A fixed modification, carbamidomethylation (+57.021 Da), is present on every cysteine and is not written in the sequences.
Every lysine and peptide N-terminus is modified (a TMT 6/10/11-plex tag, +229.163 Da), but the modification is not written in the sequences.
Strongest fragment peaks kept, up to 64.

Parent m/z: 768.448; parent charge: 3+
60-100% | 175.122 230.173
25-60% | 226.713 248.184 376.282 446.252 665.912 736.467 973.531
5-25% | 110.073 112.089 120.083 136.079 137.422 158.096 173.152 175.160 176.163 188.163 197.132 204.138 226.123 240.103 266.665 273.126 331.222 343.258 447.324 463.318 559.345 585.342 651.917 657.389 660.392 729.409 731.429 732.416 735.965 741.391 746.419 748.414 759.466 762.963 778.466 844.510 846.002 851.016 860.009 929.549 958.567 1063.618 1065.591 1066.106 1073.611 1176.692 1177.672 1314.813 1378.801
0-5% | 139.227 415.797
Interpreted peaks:
175.122 → y1 +R
585.342 → y5
748.414 → y6 +Y
929.549 → y14++
331.222 → b1 +T
446.252 → b2 +D
559.345 → b3 +I
660.392 → b4 +T
731.429 → b5 +A
844.510 → b6 +L
973.531 → b7 +E
665.912 → b8++ +K
778.466 → b10++ +PQ
860.009 → b11++ +Y
158.096 → y1-NH3
273.126 → y2-NH3
657.389 → b8-NH3++
851.016 → b11-H2O++
112.089 → imm(R-NH3)
136.079 → imm(Y)
230.173 → cleaved tag
Putative peptide: TDITALEKPQYPVVDR
How sure: 99%
Chemical formula: C98[13C]8H173N23[15N]2O31
Explained intensity: 49%
Stretches of unproven order: P9-Q10, P12-D15

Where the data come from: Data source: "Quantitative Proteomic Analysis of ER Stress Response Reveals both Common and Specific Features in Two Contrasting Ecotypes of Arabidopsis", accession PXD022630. Derived from Arabidopsis thaliana. Sample conditions: material: whole seedlings. Cleaved with trypsin. Spectra were recorded on Q Exactive using HCD fragmentation.